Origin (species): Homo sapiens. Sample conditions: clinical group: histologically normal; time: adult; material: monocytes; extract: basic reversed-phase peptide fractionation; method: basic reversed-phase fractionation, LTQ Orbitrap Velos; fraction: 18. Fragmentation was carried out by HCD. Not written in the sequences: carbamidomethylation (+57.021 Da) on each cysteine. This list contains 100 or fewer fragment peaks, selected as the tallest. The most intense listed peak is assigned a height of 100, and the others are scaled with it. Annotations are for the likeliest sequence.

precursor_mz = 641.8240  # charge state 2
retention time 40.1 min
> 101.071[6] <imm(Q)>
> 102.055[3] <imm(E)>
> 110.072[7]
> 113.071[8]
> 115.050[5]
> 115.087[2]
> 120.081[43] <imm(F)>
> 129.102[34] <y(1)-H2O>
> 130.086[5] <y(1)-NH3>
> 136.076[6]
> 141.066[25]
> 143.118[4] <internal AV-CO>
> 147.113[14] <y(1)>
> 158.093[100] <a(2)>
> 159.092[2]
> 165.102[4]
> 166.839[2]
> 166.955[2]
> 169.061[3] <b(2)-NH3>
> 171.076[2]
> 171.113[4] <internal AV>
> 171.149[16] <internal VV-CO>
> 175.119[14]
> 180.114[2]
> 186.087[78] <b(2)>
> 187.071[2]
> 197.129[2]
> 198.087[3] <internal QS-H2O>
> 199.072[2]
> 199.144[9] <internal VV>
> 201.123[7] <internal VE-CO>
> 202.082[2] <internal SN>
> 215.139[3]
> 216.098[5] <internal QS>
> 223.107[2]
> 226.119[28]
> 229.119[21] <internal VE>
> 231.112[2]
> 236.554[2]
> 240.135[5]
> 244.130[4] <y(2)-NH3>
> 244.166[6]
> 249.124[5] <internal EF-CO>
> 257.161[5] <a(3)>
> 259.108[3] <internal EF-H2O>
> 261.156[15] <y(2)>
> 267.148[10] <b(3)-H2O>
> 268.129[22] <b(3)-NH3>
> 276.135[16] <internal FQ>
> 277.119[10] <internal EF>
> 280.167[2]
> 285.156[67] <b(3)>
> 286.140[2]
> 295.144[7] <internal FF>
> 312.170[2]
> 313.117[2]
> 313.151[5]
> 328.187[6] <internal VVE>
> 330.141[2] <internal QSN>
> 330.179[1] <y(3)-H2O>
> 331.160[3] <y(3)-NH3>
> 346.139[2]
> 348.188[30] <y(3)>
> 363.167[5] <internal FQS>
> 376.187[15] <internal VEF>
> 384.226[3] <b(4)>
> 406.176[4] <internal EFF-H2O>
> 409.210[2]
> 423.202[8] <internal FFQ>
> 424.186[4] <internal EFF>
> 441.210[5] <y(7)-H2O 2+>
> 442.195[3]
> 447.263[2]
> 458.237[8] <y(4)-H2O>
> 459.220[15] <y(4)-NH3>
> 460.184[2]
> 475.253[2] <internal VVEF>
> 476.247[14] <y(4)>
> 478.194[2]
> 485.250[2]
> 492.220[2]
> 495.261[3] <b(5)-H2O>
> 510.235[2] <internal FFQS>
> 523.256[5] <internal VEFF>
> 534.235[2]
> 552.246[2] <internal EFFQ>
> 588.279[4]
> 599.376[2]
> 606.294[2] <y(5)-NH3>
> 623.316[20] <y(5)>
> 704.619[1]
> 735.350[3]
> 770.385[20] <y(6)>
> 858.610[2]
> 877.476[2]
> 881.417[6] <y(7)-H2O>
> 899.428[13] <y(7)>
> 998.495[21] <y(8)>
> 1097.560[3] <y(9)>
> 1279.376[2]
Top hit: NAVVEFFQSNK
Probability: 99%
Close rivals: none
Chemical formula: C58H87N15O18
Theoretical neutral mass: 1281.6354 Da
Explained intensity: 81%
Bonds covered: 9 of 10
Species: Homo sapiens
Neutral mass: 1281.633 Da